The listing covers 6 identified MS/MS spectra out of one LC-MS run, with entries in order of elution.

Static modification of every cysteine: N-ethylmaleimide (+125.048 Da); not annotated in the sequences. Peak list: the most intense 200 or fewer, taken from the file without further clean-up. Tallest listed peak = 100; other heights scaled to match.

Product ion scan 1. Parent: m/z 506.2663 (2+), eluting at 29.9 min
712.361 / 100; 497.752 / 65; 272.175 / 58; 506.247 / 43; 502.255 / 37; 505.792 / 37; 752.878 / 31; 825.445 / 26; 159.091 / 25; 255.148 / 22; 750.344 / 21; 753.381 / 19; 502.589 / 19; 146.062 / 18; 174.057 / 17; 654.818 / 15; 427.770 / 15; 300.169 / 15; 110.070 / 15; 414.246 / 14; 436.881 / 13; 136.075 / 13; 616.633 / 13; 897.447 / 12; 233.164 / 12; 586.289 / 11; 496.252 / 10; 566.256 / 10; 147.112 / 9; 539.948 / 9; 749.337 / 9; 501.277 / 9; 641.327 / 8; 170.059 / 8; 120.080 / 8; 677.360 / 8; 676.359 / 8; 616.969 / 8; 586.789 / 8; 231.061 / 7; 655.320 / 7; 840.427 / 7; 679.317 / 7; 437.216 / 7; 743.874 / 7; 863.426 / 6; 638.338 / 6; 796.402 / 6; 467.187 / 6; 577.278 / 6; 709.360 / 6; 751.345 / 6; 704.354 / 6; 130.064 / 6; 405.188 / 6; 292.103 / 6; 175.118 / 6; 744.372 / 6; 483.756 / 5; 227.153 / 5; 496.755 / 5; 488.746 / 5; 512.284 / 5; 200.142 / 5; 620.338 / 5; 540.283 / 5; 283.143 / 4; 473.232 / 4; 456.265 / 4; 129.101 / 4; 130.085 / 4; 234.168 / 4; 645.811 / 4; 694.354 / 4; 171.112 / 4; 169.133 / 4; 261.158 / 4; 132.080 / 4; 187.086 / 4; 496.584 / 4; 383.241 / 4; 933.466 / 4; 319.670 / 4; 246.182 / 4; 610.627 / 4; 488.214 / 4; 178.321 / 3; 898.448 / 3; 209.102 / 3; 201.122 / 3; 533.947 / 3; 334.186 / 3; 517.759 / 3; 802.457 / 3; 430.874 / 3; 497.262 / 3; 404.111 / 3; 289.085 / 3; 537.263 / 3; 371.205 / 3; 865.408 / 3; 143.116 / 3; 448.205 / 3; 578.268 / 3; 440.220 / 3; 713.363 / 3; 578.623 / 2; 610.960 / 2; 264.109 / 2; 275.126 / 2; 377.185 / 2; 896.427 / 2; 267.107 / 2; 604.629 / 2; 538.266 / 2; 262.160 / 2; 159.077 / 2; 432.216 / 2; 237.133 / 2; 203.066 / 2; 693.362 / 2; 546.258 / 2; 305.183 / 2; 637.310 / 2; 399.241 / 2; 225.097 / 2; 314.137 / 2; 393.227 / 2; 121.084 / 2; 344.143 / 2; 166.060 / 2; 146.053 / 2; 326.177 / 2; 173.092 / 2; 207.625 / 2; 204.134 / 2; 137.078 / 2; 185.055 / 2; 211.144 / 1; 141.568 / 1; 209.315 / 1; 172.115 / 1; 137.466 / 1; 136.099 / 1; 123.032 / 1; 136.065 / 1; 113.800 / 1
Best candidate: WLAEEHVK 99%
Modifications: none; Formula: C47H70N12O13; Mass error: -0.5 ppm; Matched intensity: 31%; Order not fixed by the main ion series: none
Fragment matches: 110.070: immonium H | 129.101: y1-H2O | 130.085: y1-NH3 | 147.112: y1 | 159.091: immonium W | 246.182: y2 | 272.175: a2 | 300.169: b2 | 371.205: b3 | 383.241: y3 | 467.187: internal AEEH | 497.752: precursor-NH3²⁺ | 512.284: y4 | 641.327: y5 | 694.354: y6-H2O | 712.361: y6 | 713.363: y6 13C | 825.445: y7 | 865.408: b7

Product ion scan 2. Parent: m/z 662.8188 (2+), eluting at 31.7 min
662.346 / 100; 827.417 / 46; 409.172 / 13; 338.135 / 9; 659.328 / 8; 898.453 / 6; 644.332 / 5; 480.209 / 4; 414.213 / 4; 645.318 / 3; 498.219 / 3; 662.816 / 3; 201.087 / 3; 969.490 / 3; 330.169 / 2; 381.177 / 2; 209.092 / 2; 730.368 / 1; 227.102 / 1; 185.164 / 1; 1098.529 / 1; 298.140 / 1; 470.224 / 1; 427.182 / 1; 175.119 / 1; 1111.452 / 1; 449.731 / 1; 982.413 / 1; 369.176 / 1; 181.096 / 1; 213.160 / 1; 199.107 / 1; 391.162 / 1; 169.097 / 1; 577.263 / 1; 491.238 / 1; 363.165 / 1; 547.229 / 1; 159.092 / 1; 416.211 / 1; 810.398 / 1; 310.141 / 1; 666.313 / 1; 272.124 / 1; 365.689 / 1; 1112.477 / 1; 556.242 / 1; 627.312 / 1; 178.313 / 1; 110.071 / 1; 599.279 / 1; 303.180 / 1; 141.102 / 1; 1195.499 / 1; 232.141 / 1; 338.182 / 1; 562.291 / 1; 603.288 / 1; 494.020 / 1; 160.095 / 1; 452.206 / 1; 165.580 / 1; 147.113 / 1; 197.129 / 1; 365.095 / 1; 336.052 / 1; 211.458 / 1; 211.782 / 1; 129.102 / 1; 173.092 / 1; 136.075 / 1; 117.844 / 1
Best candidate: EPEAAPAPAGMAGR 99%
Modifications: none; Formula: C55H89N17O19S; Mass error: -0.8 ppm; Matched intensity: 49%; Order not fixed by the main ion series: E1-P2, P8-A9, G10-M11
Fragment matches: 141.102: internal AP-CO | 169.097: internal AP | 173.092: internal EA-CO | 175.119: y1 | 199.107: a2 | 201.087: internal EA | 209.092: b2-H2O | 227.102: b2 | 232.141: y2 | 272.124: internal EAA | 298.140: internal PEA | 303.180: y3 | 330.169: y7²⁺ | 338.135: b3-H2O | 365.689: y8²⁺ | 369.176: internal PEAA | 409.172: b4-H2O | 414.213: y9²⁺ | 427.182: b4 | 449.731: y10²⁺ | 470.224: a5 | 480.209: b5-H2O | 491.238: y5 | 498.219: b5 | 577.263: b6-H2O | 659.328: y7 | 662.816: precursor²⁺ | 666.313: b7 | 730.368: y8 | 810.398: y9-NH3 | 827.417: y9 | 898.453: y10 | 969.490: y11 | 1098.529: y12

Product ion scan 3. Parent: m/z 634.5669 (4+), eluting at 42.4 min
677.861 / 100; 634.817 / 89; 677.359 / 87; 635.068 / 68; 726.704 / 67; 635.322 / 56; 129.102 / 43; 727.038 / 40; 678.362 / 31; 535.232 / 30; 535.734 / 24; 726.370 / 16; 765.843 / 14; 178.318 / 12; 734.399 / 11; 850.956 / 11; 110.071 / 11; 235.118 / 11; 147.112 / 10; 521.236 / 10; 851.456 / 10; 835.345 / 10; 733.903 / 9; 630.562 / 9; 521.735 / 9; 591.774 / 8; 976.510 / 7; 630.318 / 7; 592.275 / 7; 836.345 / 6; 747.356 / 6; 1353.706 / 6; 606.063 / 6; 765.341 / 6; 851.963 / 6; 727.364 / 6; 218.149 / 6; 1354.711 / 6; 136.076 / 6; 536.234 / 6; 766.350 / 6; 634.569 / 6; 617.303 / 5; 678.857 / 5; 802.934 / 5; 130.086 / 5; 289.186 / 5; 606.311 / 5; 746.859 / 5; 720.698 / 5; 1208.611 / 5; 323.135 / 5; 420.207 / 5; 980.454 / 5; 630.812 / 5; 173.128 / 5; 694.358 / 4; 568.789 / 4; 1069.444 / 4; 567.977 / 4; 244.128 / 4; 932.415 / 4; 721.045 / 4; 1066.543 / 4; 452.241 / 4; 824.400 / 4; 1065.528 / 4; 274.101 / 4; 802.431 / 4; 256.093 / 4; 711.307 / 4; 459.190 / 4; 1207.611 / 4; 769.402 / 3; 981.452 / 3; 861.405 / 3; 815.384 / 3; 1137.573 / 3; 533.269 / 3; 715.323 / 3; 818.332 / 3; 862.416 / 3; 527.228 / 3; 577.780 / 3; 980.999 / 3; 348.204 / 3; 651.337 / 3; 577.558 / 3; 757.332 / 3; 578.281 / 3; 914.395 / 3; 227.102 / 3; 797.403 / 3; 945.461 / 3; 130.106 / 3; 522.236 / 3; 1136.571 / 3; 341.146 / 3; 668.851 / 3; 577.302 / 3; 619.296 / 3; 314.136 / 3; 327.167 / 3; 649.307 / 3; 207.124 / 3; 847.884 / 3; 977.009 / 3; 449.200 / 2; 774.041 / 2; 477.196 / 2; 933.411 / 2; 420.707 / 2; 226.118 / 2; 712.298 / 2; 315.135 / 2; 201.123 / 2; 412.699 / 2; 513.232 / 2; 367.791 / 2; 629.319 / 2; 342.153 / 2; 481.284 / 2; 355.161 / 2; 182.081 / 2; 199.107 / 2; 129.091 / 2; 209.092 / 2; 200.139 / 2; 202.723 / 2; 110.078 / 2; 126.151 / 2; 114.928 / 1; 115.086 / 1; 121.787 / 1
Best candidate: DDKPESYPHIPLNRPGTAEEAAK 90%
Modifications: none; Formula: C110H171N31O38; Mass error: -0.6 ppm; Matched intensity: 45%; Order not fixed by the main ion series: D1-K3, P4-Y7, P11-G16, T17-E20
Fragment matches: 110.071: immonium H | 129.102: y1-H2O | 130.086: y1-NH3 | 130.106: y1-H2O 13C | 136.076: immonium Y | 147.112: y1 | 200.139: y2-H2O | 201.123: y2-NH3 | 218.149: y2 | 289.186: y3 | 314.136: internal PES | 327.167: internal PGTA | 341.146: b3-H2O | 348.204: internal PHI | 477.196: internal PESY | 481.284: internal PLNR | 535.232: b9²⁺ | 535.734: b9²⁺ 13C | 536.234: b9²⁺ 13C2 | 591.774: b10²⁺ | 592.275: b10²⁺ 13C | 606.311: b16³⁺ | 630.318: precursor-NH3⁴⁺ | 634.569: precursor⁴⁺ | 668.851: y13-NH3²⁺ | 677.359: y13²⁺ | 677.861: y13²⁺ 13C | 678.362: y13²⁺ 13C2 | 711.307: internal PESYPH | 726.370: y20³⁺ | 733.903: y14²⁺ | 734.399: y14²⁺ 13C | 802.431: y15²⁺ | 802.934: y15²⁺ 13C | 835.345: b7 | 836.345: b7 13C | 850.956: y16²⁺ | 851.456: y16²⁺ 13C | 851.963: y16²⁺ 13C2 | 914.395: b8-H2O | 1069.444: b9 | 1353.706: y13 | 1354.711: y13 13C

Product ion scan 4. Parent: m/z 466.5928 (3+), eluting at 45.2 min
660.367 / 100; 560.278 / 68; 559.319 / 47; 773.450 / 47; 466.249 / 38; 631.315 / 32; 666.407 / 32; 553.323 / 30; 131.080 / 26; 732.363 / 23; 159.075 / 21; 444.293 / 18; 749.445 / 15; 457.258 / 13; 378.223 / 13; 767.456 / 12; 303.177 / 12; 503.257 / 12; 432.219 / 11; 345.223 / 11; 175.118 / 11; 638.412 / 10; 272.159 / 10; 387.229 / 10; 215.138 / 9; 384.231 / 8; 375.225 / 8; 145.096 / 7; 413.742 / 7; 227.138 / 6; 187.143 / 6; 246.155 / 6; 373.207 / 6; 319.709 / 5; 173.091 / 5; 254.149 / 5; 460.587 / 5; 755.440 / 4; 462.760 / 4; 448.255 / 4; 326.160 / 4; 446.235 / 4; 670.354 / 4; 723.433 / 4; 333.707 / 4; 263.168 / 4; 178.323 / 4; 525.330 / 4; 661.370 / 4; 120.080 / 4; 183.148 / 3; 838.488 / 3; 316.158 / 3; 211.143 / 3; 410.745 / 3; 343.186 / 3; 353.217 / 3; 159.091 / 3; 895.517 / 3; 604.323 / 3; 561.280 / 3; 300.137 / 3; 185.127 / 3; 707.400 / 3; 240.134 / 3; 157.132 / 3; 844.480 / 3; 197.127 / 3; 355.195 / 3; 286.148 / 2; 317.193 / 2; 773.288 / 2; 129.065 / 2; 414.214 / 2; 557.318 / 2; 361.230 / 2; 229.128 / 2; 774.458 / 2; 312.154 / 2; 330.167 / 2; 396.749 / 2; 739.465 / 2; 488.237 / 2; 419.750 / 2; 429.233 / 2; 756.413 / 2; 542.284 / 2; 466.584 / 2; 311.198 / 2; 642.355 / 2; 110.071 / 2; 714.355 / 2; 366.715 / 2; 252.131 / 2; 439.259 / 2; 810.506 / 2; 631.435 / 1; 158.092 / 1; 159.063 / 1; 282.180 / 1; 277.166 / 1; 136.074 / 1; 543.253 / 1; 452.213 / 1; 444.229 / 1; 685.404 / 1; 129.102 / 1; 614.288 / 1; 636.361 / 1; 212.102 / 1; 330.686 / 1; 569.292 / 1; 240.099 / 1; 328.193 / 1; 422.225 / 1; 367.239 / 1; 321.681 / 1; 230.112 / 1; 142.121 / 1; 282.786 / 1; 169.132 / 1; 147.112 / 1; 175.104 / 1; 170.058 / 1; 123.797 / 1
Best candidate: WRPLITAGAEQR 99%
Modifications: none; Formula: C62H100N20O17; Mass error: -0.7 ppm; Matched intensity: 39%; Order not fixed by the main ion series: W1-R2, P3-L4
Fragment matches: 158.092: y1-NH3 | 159.091: immonium W | 175.118: y1 | 212.102: internal TAG-H2O | 230.112: internal TAG | 252.131: y4²⁺ | 277.166: b4²⁺ | 286.148: y2-NH3 | 303.177: y2 | 316.158: y6²⁺ | 326.160: b2-NH3 | 333.707: b5²⁺ | 343.186: b2 | 375.225: b6-H2O²⁺ | 384.231: b6²⁺ | 410.745: b7-H2O²⁺ | 419.750: b7²⁺ | 422.225: b3-H2O | 432.219: y3 | 439.259: b8-H2O²⁺ | 448.255: b8²⁺ | 460.587: precursor-H2O³⁺ | 503.257: y4 | 525.330: a4 | 543.253: y5-NH3 | 553.323: b4 | 560.278: y5 | 561.280: y5 13C | 614.288: y6-NH3 | 631.315: y6 | 638.412: a5 | 666.407: b5 | 714.355: y7-H2O | 732.363: y7 | 739.465: a6 | 749.445: b6-H2O | 767.456: b6 | 838.488: b7 | 895.517: b8

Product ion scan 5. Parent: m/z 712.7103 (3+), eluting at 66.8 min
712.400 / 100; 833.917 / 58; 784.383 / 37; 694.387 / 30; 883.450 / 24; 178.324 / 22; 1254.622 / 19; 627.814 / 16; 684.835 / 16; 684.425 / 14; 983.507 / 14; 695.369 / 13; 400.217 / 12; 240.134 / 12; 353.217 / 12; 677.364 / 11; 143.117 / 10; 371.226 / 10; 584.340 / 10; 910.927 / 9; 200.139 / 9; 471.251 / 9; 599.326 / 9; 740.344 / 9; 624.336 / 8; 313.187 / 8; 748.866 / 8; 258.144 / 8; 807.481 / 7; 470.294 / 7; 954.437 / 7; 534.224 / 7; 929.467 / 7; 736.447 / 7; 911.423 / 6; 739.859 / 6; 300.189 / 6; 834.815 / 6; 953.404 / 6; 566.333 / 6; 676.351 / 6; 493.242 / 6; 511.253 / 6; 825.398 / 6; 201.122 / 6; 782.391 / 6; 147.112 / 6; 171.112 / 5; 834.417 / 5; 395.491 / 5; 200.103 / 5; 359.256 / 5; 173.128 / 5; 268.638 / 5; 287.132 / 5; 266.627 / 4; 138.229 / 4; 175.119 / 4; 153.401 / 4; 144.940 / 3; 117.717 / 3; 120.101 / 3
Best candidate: AVSLVVAQNPDLFHQDNIR 99%
Modifications: none; Formula: C94H150N28O29; Mass error: -1.5 ppm; Matched intensity: 45%; Order not fixed by the main ion series: A1-V2, P10-F13, H14-I18
Fragment matches: 143.117: a2 | 171.112: b2 | 173.128: internal SL-CO | 175.119: y1 | 200.103: internal AQ | 201.122: internal SL | 240.134: b3-H2O | 258.144: b3 | 300.189: internal VSL | 353.217: b4-H2O | 371.226: b4 | 470.294: b5 | 627.814: y10²⁺ | 684.835: y11²⁺ | 739.859: y12-H2O²⁺ | 740.344: y12-NH3²⁺ | 748.866: y12²⁺ | 782.391: y6 | 784.383: y13²⁺ | 825.398: y14-NH3²⁺ | 833.917: y14²⁺ | 834.417: y14²⁺ 13C | 883.450: y15²⁺ | 983.507: y17²⁺ | 1254.622: y10

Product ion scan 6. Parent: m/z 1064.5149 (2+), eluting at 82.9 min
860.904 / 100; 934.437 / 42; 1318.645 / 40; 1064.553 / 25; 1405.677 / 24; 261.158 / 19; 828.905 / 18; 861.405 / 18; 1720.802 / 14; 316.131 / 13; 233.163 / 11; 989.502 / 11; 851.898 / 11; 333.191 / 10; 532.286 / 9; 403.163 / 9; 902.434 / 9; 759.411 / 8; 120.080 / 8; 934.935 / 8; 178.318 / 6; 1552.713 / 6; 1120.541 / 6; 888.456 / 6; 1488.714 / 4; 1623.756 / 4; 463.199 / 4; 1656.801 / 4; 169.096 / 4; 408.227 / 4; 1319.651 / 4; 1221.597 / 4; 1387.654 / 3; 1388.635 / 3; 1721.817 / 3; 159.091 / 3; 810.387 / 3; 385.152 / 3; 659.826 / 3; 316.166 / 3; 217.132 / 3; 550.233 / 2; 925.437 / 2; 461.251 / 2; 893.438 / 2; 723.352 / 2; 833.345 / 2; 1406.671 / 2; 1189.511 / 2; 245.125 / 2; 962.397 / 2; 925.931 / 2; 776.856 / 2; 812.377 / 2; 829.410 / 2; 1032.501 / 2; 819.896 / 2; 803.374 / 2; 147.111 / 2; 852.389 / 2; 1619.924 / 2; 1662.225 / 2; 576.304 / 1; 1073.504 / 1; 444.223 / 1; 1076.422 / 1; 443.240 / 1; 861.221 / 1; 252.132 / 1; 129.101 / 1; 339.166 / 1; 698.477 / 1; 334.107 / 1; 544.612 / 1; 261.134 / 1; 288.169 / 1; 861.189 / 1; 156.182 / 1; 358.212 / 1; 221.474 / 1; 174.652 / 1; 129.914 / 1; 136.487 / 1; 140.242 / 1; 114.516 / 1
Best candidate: FLFPAM(+15.99)SPTMTEGGIAQWK 99%
Modifications: oxidation on M6; Formula: C98H146N22O27S2; Mass error: -0.8 ppm; Matched intensity: 86%; Order not fixed by the main ion series: F1-L2, G13-I15
Fragment matches: 120.080: immonium F | 129.101: y1-H2O | 147.111: y1 | 159.091: immonium W | 169.096: internal PA | 233.163: a2 | 261.158: b2 | 316.131: internal PAM(+15.99) | 316.166: y2-NH3 | 333.191: y2 | 358.212: internal LFP | 403.163: internal PAM(+15.99)S | 408.227: b3 | 443.240: y3-H2O | 444.223: y3-NH3 | 461.251: y3 | 463.199: internal FPAM(+15.99) | 532.286: y4 | 659.826: y12²⁺ | 723.352: b6 | 759.411: y7 | 776.856: y14²⁺ | 803.374: y15-H2O²⁺ | 810.387: b7 | 812.377: y15²⁺ | 828.905: y16-CH4SO²⁺ | 829.410: y16-CH4SO²⁺ 13C | 851.898: y16-H2O²⁺ | 852.389: y16-NH3²⁺ | 860.904: y16²⁺ | 861.405: y16²⁺ 13C | 888.456: y8 | 902.434: y17-CH4SO²⁺ | 925.437: y17-H2O²⁺ | 925.931: y17-H2O²⁺ 13C | 934.437: y17²⁺ | 934.935: y17²⁺ 13C | 989.502: y9 | 1120.541: y10 | 1221.597: y11 | 1318.645: y12 | 1319.651: y12 13C | 1387.654: y13-H2O | 1388.635: y13-NH3 | 1405.677: y13 | 1406.671: y13 13C | 1488.714: y14-CH4SO | 1552.713: y14 | 1623.756: y15 | 1656.801: y16-CH4SO | 1720.802: y16 | 1721.817: y16 13C

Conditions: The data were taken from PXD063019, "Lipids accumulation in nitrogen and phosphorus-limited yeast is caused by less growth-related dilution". The study covers Yarrowia lipolytica and Rhodotorula toruloides. Conditions of this sample: strain: IFO0880; material: cells; method: label-free data-dependent acquisition, Orbitrap Fusion Lumos. Proteolysis was carried out with trypsin. Fragmented by HCD.